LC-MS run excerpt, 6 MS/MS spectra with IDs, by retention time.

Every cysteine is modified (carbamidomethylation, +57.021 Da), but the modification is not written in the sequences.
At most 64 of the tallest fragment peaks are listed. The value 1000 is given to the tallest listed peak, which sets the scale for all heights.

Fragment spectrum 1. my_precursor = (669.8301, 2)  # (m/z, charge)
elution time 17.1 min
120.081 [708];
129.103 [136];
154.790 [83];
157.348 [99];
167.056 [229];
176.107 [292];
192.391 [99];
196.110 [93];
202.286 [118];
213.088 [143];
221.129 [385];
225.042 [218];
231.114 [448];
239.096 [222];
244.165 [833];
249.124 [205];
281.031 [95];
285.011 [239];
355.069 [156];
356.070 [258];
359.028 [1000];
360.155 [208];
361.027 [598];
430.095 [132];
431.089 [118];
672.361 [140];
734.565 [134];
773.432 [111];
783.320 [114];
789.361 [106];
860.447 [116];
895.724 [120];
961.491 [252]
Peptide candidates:
1. FTETSTASGGGVPK: 90%
Peaks accounted for:
120.081 [708] (imm(F));
129.103 [136] (y1-H2O);
154.790 [83] (?);
157.348 [99] (?);
167.056 [229] (?);
176.107 [292] (?);
192.391 [99] (?);
196.110 [93] (?);
202.286 [118] (?);
213.088 [143] (?);
221.129 [385] (a2);
225.042 [218] (?);
231.114 [448] (b2-H2O);
239.096 [222] (?);
244.165 [833] (y2);
249.124 [205] (b2);
281.031 [95] (?);
285.011 [239] (?);
355.069 [156] (?);
356.070 [258] (?);
359.028 [1000] (?);
360.155 [208] (b3-H2O);
361.027 [598] (?);
430.095 [132] (?);
431.089 [118] (?);
672.361 [140] (y8);
734.565 [134] (?);
773.432 [111] (?);
783.320 [114] (?);
789.361 [106] (?);
860.447 [116] (y10);
895.724 [120] (?);
961.491 [252] (y11)

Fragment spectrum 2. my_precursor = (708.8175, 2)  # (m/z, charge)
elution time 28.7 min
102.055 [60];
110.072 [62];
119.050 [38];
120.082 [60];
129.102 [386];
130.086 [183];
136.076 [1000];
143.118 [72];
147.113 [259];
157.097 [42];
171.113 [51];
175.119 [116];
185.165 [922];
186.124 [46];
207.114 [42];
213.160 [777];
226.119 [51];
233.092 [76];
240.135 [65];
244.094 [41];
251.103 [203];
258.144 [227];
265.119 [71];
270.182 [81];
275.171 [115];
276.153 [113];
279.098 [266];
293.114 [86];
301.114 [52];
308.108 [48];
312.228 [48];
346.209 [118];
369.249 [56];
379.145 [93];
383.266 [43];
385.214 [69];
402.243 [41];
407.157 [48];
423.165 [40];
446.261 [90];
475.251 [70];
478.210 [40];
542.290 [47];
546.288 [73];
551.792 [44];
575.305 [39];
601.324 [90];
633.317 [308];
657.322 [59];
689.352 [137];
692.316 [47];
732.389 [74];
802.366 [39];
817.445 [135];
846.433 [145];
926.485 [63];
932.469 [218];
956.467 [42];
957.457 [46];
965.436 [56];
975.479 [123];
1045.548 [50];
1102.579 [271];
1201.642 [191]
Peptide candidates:
1. YDYENVSAEAGAK: 99%
Peaks accounted for:
102.055 [60] (imm(E));
110.072 [62] (?);
119.050 [38] (?);
120.082 [60] (?);
129.102 [386] (y1-H2O);
130.086 [183] (y1-NH3);
136.076 [1000] (imm(Y));
143.118 [72] (?);
147.113 [259] (y1);
157.097 [42] (?);
171.113 [51] (?);
175.119 [116] (?);
185.165 [922] (?);
186.124 [46] (?);
207.114 [42] (?);
213.160 [777] (?);
226.119 [51] (?);
233.092 [76] (?);
240.135 [65] (?);
244.094 [41] (?);
251.103 [203] (a2);
258.144 [227] (y3-NH3);
265.119 [71] (?);
270.182 [81] (?);
275.171 [115] (y3);
276.153 [113] (?);
279.098 [266] (b2);
293.114 [86] (?);
301.114 [52] (?);
308.108 [48] (?);
312.228 [48] (?);
346.209 [118] (y4);
369.249 [56] (?);
379.145 [93] (?);
383.266 [43] (?);
385.214 [69] (?);
402.243 [41] (?);
407.157 [48] (int. YEN);
423.165 [40] (?);
446.261 [90] (?);
475.251 [70] (y5);
478.210 [40] (?);
542.290 [47] (?);
546.288 [73] (y6);
551.792 [44] (?);
575.305 [39] (?);
601.324 [90] (?);
633.317 [308] (y7);
657.322 [59] (?);
689.352 [137] (?);
692.316 [47] (?);
732.389 [74] (y8);
802.366 [39] (?);
817.445 [135] (?);
846.433 [145] (y9);
926.485 [63] (?);
932.469 [218] (?);
956.467 [42] (?);
957.457 [46] (y10-H2O);
965.436 [56] (?);
975.479 [123] (y10);
1045.548 [50] (?);
1102.579 [271] (?);
1201.642 [191] (?)

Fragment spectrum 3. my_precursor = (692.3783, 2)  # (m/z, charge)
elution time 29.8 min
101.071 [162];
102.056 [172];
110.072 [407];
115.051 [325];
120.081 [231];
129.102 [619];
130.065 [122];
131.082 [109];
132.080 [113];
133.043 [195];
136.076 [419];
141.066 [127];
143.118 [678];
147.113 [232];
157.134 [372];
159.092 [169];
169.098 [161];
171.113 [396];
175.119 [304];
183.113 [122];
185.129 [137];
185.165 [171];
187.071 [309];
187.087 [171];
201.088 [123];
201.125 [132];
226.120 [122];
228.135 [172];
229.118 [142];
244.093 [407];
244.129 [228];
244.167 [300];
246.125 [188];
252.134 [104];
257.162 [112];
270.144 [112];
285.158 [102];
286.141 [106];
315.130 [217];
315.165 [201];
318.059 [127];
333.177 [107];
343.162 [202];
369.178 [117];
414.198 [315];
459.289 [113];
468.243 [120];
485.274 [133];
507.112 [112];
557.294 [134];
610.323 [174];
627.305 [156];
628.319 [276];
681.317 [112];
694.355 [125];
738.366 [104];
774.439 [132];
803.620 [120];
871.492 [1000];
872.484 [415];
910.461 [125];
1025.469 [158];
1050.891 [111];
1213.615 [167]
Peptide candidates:
1. AVGGEVPATSSLAPK: 99%
Peaks accounted for:
101.071 [162] (?);
102.056 [172] (imm(E));
110.072 [407] (?);
115.051 [325] (?);
120.081 [231] (?);
129.102 [619] (y1-H2O);
130.065 [122] (?);
131.082 [109] (?);
132.080 [113] (?);
133.043 [195] (?);
136.076 [419] (?);
141.066 [127] (?);
143.118 [678] (a2);
147.113 [232] (y1);
157.134 [372] (?);
159.092 [169] (?);
169.098 [161] (?);
171.113 [396] (b2);
175.119 [304] (?);
183.113 [122] (?);
185.129 [137] (?);
185.165 [171] (?);
187.071 [309] (?);
187.087 [171] (?);
201.088 [123] (?);
201.125 [132] (?);
226.120 [122] (?);
228.135 [172] (b3);
229.118 [142] (?);
244.093 [407] (int. GGE);
244.129 [228] (?);
244.167 [300] (y2);
246.125 [188] (?);
252.134 [104] (int. PAT-H2O);
257.162 [112] (a4);
270.144 [112] (int. PAT);
285.158 [102] (b4);
286.141 [106] (int. GEV);
315.130 [217] (?);
315.165 [201] (?);
318.059 [127] (?);
333.177 [107] (?);
343.162 [202] (int. VGGE);
369.178 [117] (?);
414.198 [315] (b5);
459.289 [113] (?);
468.243 [120] (?);
485.274 [133] (?);
507.112 [112] (?);
557.294 [134] (int. PATSSL);
610.323 [174] (b7);
627.305 [156] (?);
628.319 [276] (?);
681.317 [112] (?);
694.355 [125] (?);
738.366 [104] (?);
774.439 [132] (y8);
803.620 [120] (?);
871.492 [1000] (y9);
872.484 [415] (?);
910.461 [125] (?);
1025.469 [158] (?);
1050.891 [111] (?);
1213.615 [167] (?)

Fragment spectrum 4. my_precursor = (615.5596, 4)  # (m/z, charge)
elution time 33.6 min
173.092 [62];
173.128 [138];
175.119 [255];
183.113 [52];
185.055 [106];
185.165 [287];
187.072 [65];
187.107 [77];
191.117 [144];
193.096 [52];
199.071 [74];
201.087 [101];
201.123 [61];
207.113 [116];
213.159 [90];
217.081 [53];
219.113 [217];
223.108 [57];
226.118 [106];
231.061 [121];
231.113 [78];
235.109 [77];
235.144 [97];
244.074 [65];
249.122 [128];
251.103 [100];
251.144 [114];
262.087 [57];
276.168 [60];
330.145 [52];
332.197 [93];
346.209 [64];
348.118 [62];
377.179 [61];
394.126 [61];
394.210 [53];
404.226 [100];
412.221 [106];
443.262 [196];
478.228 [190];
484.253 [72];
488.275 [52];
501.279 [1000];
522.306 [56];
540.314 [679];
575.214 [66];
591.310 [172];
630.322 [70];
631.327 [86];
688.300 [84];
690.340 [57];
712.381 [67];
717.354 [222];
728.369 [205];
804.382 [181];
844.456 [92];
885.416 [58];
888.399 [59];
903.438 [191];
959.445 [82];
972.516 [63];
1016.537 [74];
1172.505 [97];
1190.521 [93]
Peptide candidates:
1. VISAHGFKVDNSSLTGESEPQTR: 90%
Peaks accounted for:
173.092 [62] (?);
173.128 [138] (?);
175.119 [255] (y1);
183.113 [52] (?);
185.055 [106] (?);
185.165 [287] (a2);
187.072 [65] (?);
187.107 [77] (?);
191.117 [144] (?);
193.096 [52] (?);
199.071 [74] (?);
201.087 [101] (?);
201.123 [61] (?);
207.113 [116] (?);
213.159 [90] (b2);
217.081 [53] (?);
219.113 [217] (?);
223.108 [57] (?);
226.118 [106] (?);
231.061 [121] (?);
231.113 [78] (?);
235.109 [77] (?);
235.144 [97] (?);
244.074 [65] (?);
249.122 [128] (?);
251.103 [100] (?);
251.144 [114] (y4 2+);
262.087 [57] (?);
276.168 [60] (y2);
330.145 [52] (?);
332.197 [93] (?);
346.209 [64] (?);
348.118 [62] (?);
377.179 [61] (?);
394.126 [61] (?);
394.210 [53] (?);
404.226 [100] (y3);
412.221 [106] (?);
443.262 [196] (?);
478.228 [190] (?);
484.253 [72] (y4-NH3);
488.275 [52] (?);
501.279 [1000] (y4);
522.306 [56] (?);
540.314 [679] (?);
575.214 [66] (?);
591.310 [172] (?);
630.322 [70] (y5);
631.327 [86] (?);
688.300 [84] (?);
690.340 [57] (?);
712.381 [67] (b7);
717.354 [222] (y6);
728.369 [205] (?);
804.382 [181] (?);
844.456 [92] (?);
885.416 [58] (y8-H2O);
888.399 [59] (?);
903.438 [191] (?);
959.445 [82] (?);
972.516 [63] (?);
1016.537 [74] (?);
1172.505 [97] (?);
1190.521 [93] (?)

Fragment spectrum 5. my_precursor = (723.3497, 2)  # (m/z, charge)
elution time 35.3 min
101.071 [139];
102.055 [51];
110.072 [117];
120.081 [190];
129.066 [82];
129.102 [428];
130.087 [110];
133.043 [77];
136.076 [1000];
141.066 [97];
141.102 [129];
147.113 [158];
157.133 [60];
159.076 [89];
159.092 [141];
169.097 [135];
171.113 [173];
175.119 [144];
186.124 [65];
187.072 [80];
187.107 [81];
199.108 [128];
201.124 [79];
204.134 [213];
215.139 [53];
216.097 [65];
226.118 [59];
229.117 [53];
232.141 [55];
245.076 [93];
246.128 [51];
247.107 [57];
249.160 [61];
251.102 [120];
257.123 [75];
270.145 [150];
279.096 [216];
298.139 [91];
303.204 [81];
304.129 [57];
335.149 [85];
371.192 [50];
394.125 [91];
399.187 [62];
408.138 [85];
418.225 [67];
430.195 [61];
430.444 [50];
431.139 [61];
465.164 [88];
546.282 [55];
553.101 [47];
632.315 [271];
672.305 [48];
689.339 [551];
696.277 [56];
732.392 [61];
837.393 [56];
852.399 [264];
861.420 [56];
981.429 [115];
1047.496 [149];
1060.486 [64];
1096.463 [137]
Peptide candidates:
1. TPAEWEVSQDVGK: 99%
Peaks accounted for:
101.071 [139] (imm(Q));
102.055 [51] (imm(E));
110.072 [117] (?);
120.081 [190] (?);
129.066 [82] (?);
129.102 [428] (y1-H2O);
130.087 [110] (y1-NH3);
133.043 [77] (?);
136.076 [1000] (?);
141.066 [97] (?);
141.102 [129] (?);
147.113 [158] (y1);
157.133 [60] (?);
159.076 [89] (?);
159.092 [141] (imm(W));
169.097 [135] (?);
171.113 [173] (a2);
175.119 [144] (?);
186.124 [65] (y2-H2O);
187.072 [80] (?);
187.107 [81] (y2-NH3);
199.108 [128] (b2);
201.124 [79] (?);
204.134 [213] (y2);
215.139 [53] (?);
216.097 [65] (?);
226.118 [59] (?);
229.117 [53] (?);
232.141 [55] (?);
245.076 [93] (?);
246.128 [51] (?);
247.107 [57] (?);
249.160 [61] (?);
251.102 [120] (?);
257.123 [75] (?);
270.145 [150] (b3);
279.096 [216] (?);
298.139 [91] (int. PAE);
303.204 [81] (y3);
304.129 [57] (?);
335.149 [85] (?);
371.192 [50] (a4);
394.125 [91] (?);
399.187 [62] (b4);
408.138 [85] (?);
418.225 [67] (y4);
430.195 [61] (int. VSQD);
430.444 [50] (?);
431.139 [61] (?);
465.164 [88] (?);
546.282 [55] (y5);
553.101 [47] (?);
632.315 [271] (?);
672.305 [48] (?);
689.339 [551] (?);
696.277 [56] (?);
732.392 [61] (y7);
837.393 [56] (?);
852.399 [264] (?);
861.420 [56] (y8);
981.429 [115] (?);
1047.496 [149] (y9);
1060.486 [64] (?);
1096.463 [137] (?)
Apparently also in the isolation window: ADYDEYGPSICR, 2+, precursor 723.30. Ions: 175.119 y1, 187.072 b2, 335.149 y2, 465.164 b4, 632.315 y5, 689.339 y6, 852.399 y7

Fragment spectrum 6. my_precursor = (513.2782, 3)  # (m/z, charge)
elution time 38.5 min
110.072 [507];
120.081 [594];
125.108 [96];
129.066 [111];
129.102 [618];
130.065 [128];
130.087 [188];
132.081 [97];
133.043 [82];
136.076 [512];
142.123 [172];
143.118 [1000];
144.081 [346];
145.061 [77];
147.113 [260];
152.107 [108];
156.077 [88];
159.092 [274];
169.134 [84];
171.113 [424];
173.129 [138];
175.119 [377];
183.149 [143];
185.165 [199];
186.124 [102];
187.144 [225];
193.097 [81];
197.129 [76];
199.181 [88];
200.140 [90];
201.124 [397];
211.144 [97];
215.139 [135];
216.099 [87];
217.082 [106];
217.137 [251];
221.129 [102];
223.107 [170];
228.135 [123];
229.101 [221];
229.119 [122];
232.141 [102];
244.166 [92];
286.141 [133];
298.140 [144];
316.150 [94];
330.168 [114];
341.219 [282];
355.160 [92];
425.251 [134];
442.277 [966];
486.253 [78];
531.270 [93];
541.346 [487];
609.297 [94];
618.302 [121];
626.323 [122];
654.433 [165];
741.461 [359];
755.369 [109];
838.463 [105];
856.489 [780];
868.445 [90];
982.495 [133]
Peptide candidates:
1. LTDIINLEHENVK: 90%
Peaks accounted for:
110.072 [507] (imm(H));
120.081 [594] (?);
125.108 [96] (?);
129.066 [111] (?);
129.102 [618] (y1-H2O);
130.065 [128] (?);
130.087 [188] (y1-NH3);
132.081 [97] (?);
133.043 [82] (?);
136.076 [512] (?);
142.123 [172] (?);
143.118 [1000] (?);
144.081 [346] (?);
145.061 [77] (?);
147.113 [260] (y1);
152.107 [108] (?);
156.077 [88] (?);
159.092 [274] (?);
169.134 [84] (?);
171.113 [424] (?);
173.129 [138] (?);
175.119 [377] (?);
183.149 [143] (?);
185.165 [199] (?);
186.124 [102] (?);
187.144 [225] (a2);
193.097 [81] (?);
197.129 [76] (b2-H2O);
199.181 [88] (?);
200.140 [90] (?);
201.124 [397] (?);
211.144 [97] (?);
215.139 [135] (b2);
216.099 [87] (?);
217.082 [106] (?);
217.137 [251] (?);
221.129 [102] (?);
223.107 [170] (?);
228.135 [123] (?);
229.101 [221] (?);
229.119 [122] (?);
232.141 [102] (?);
244.166 [92] (?);
286.141 [133] (?);
298.140 [144] (?);
316.150 [94] (?);
330.168 [114] (b3);
341.219 [282] (?);
355.160 [92] (?);
425.251 [134] (?);
442.277 [966] (?);
486.253 [78] (?);
531.270 [93] (?);
541.346 [487] (?);
609.297 [94] (y5-NH3);
618.302 [121] (?);
626.323 [122] (y5);
654.433 [165] (?);
741.461 [359] (?);
755.369 [109] (y6);
838.463 [105] (?);
856.489 [780] (?);
868.445 [90] (y7);
982.495 [133] (y8)
Apparently also in the isolation window: AVDSLVPIGR, 2+, precursor 513.80. Ions: 171.113 b2, 175.119 y1, 232.141 y2, 286.141 b3, 442.277 y4, 486.253 b5, 541.346 y5, 654.433 y6, 741.461 y7, 856.489 y8

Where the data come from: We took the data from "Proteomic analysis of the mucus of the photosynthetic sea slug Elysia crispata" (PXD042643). Species: Elysia crispata. Mucus extracted in Tris/urea/SDS buffer, reduced, alkylated, acetone-precipitated; SDS-PAGE, in-gel trypsin digestion; nanoLC (EASY-Spray C18, 120 min gradient) on Q Exactive Orbitrap MS/MS. Experimental condition: material: mucus; time: adult. Protein digestion was performed with trypsin. The mass spectrometer used was Q Exactive, with HCD as the fragmentation method.